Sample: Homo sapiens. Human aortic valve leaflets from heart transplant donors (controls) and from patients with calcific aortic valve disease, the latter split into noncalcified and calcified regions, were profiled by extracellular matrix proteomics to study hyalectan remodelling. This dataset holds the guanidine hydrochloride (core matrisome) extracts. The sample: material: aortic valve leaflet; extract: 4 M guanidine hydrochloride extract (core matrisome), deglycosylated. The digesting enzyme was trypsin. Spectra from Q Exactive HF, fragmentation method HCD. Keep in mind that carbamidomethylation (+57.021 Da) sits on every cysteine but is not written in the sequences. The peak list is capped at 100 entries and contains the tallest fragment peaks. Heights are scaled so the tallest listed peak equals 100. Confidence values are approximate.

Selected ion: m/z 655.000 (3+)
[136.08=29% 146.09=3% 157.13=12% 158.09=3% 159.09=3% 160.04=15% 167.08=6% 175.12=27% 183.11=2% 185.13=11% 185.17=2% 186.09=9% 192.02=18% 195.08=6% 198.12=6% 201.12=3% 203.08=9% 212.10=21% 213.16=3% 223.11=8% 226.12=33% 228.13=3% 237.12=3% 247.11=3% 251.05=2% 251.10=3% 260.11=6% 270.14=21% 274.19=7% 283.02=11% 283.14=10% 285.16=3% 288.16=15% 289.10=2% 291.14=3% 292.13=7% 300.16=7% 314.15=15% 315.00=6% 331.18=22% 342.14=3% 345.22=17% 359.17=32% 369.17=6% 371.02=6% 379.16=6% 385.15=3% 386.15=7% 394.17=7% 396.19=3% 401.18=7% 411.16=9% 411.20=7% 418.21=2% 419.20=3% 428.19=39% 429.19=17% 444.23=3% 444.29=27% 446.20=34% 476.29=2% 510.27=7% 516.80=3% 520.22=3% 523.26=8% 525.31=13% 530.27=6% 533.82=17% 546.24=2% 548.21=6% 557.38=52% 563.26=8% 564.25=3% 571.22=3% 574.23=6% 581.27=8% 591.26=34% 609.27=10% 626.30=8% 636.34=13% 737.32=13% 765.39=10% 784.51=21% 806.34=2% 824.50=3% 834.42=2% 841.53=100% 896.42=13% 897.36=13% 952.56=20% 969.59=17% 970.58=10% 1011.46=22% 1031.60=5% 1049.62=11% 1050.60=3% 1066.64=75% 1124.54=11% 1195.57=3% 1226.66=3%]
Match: (+26.02)-QGFSYQCPQGQVIVAVR [0.90]
Modifications: an acetaldehyde adduct on the N-terminus
Monoisotopic mass: 1961.9782 Da
Intensity explained: 68%
Backbone bonds with an ion: 14 of 16
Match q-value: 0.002
From protein: Dermatopontin (DPT, Q07507)
Organism: Homo sapiens
Observed mass: 1961.978 Da
Residues whose order the peaks leave open: Q1-G2, Q11-V12
Ion assignments:
mz,ion
175.12,y1+
274.19,y2+
345.22,y3+
444.29,y4+
557.38,y5+
784.51,y7+
841.53,y8+
969.59,y9+
1066.64,y10+
533.82,y10++
1226.66,y11+
212.10,b2+
359.17,b3+
446.20,b4+
609.27,b5+
737.32,b6+
897.36,b7+
158.09,y1-NH3+
824.50,y8-NH3+
952.56,y9-NH3+
1049.62,y10-NH3+
525.31,y10-NH3++
195.08,b2-NH3+
342.14,b3-NH3+
428.19,b4-H2O+
591.26,b5-H2O+
331.18,a3+
418.21,a4+
581.27,a5+
185.17,internal VI-CO
186.09,internal QG
198.12,internal PQ-CO
213.16,internal VI
223.11,internal SY-CO
226.12,internal PQ
228.13,internal QV
251.10,internal SY
283.14,internal PQG
285.16,internal GQV
289.10,internal QC
292.13,internal YQ
314.15,internal QGQ
379.16,internal SYQ
386.15,internal QCP
510.27,internal PQGQV
136.08,immonium Y